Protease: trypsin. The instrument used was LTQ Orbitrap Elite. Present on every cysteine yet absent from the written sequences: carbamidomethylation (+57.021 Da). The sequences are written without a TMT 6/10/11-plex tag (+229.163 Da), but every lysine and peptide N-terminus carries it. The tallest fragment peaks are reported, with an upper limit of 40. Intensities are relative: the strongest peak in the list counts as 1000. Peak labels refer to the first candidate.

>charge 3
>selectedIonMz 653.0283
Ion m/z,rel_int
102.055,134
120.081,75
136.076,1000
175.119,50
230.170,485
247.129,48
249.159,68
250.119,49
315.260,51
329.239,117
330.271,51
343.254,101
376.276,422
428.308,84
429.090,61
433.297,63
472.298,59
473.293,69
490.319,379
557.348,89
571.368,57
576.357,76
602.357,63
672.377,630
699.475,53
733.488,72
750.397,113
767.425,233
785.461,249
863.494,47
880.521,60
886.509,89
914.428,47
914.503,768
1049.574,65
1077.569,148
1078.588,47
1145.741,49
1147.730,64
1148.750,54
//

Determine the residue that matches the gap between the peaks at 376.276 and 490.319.
The two peaks differ by 114.043; this matches asparagine (N), residue mass 114.043.

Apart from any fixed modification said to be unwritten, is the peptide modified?
No modifications to list.

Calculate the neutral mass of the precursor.
1956.063 Da, where the mass equals 3 times (m/z − 1.00728).

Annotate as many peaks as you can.
Imm-Y 136.076, b6 914.503, b4 672.377, cleaved tag 230.170, y1 376.276, y2 490.319, b5 785.461, y4 767.425, b7 1077.569, Imm-E 102.055, b1 329.239, y4-NH3 750.397, a6 886.509, b3 557.348, b2 428.308, y2-NH3 473.293, a7 1049.574

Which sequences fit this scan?
1) VVEDIEYLNYNK [0.99]

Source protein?
NADH dehydrogenase [ubiquinone] 1 alpha subcomplex subunit 10, mitochondrial (Ndufa10, Q561S0), residues 269 to 280; the same sequence is also encoded elsewhere (other genes: 1).